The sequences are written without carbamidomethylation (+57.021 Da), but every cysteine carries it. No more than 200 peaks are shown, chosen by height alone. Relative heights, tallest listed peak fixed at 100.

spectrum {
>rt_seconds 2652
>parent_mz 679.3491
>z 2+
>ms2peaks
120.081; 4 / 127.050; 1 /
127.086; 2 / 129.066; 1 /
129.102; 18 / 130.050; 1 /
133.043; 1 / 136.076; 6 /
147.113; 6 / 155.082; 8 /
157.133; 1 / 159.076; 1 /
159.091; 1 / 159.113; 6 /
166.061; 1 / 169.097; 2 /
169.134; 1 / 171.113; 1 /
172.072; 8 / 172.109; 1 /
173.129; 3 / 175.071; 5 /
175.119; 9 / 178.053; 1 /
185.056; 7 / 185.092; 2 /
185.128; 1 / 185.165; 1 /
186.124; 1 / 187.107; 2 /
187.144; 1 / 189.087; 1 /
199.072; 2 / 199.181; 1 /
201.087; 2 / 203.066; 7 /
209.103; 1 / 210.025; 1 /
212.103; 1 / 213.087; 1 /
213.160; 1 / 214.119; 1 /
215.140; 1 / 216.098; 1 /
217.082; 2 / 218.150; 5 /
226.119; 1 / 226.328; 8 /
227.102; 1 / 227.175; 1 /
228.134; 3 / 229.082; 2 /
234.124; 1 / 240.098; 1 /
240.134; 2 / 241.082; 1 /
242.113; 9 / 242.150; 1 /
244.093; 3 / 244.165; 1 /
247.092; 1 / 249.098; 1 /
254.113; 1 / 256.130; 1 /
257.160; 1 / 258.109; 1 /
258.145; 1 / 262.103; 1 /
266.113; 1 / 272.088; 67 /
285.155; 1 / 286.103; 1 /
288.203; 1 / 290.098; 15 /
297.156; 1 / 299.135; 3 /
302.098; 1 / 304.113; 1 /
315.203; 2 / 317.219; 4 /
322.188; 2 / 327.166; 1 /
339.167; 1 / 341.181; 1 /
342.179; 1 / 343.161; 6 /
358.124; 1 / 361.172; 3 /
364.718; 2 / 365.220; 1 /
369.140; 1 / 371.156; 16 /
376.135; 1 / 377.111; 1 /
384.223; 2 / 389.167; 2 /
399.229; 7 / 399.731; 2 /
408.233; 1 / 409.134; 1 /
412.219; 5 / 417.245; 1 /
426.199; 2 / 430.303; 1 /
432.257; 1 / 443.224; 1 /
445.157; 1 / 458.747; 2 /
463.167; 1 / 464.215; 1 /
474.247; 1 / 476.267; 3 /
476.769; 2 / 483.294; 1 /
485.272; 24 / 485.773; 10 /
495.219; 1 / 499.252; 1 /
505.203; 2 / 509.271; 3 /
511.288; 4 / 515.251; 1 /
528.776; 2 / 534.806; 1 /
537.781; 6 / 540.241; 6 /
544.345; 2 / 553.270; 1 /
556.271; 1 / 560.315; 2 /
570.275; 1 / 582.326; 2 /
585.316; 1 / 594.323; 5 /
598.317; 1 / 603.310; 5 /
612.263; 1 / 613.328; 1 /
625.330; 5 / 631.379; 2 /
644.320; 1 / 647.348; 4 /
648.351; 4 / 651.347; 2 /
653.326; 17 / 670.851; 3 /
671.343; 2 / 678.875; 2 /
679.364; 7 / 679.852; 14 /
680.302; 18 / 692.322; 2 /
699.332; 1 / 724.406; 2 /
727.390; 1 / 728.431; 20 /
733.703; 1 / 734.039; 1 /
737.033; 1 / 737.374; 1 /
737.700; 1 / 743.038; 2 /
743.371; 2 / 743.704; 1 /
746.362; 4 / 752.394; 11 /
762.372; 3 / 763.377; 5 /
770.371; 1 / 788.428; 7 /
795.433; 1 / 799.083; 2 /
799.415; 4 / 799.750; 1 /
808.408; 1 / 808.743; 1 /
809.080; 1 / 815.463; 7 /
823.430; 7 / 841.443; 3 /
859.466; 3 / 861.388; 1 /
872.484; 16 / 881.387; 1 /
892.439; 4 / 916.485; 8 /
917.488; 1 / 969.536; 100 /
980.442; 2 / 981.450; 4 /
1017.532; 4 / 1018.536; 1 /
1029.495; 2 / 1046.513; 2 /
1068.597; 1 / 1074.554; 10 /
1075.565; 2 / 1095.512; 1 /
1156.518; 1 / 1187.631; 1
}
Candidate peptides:
1. DSSVPGSPSNIVAK | 99%
PTMs: none; Formula: C57H96N16O22; Calculated monoisotopic mass: 1356.6885 Da; Precursor error: -3.6 ppm; Share of listed intensity explained: 55%; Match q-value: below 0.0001; From protein: Dematin actin binding protein (Dmtn, A0A8I6AT61); Residues: 20-33; Protein's organism: Rattus norvegicus; Precursor neutral mass: 1356.684 Da; Stretches of unproven order: D1-S2
Peak assignments: [(147.113, "y(1) +K"), (218.150, "y(2) +A"), (317.219, "y(3) +V"), (430.303, "y(4) +I"), (544.345, "y(5) +N"), (631.379, "y(6) +S"), (728.431, "y(7) +P"), (364.718, "y(7) 2+"), (815.463, "y(8) +S"), (408.233, "y(8) 2+"), (872.484, "y(9) +G"), (969.536, "y(10) +P"), (485.272, "y(10) 2+"), (1068.597, "y(11) +V"), (534.806, "y(11) 2+"), (203.066, "b(2) +DS"), (290.098, "b(3) +S"), (389.167, "b(4) +V"), (129.102, "y(1)-H2O"), (399.229, "y(8)-H2O 2+"), (476.267, "y(10)-H2O 2+"), (613.328, "y(13)-NH3 2+"), (185.056, "b(2)-H2O"), (272.088, "b(3)-H2O"), (371.156, "b(4)-H2O"), (612.263, "b(7)-H2O"), (175.071, "a(2)"), (262.103, "a(3)"), (361.172, "a(4)"), (127.086, "PG-CO internal"), (155.082, "PG internal"), (159.113, "SV-CO internal"), (169.097, "SV-H2O internal"), (171.113, "VA internal"), (185.092, "SP internal"), (185.165, "IV-CO internal"), (187.107, "SV internal"), (213.160, "IV internal"), (228.134, "NI internal"), (242.113, "PGS internal"), (299.135, "PSN internal"), (339.167, "PGSP internal"), (341.181, "SVPG internal"), (412.219, "PSNI internal"), (426.199, "PGSPS internal"), (511.288, "PSNIV internal"), (540.241, "PGSPSN internal"), (582.326, "PSNIVA internal"), (365.220, "y(7) 2+ isotope"), (399.731, "y(8)-H2O 2+ isotope"), (476.769, "y(10)-H2O 2+ isotope"), (485.773, "y(10) 2+ isotope")]
Likely also present: SIQHSISMPAMR/2 at m/z 679.34, with y(1) 175.119, y(4) 474.247, b(5) 553.270, y(6) 692.322, y(8) 892.439, y(9) 1029.495

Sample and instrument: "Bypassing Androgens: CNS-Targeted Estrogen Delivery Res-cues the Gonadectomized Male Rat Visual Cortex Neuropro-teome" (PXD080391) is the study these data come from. The sample is from Rattus norvegicus. Conditions of this sample: strain: Brown Norway; material: visual cortex; treatment: orchiectomy. Enzyme: trypsin. Recorded on Orbitrap Exploris 480.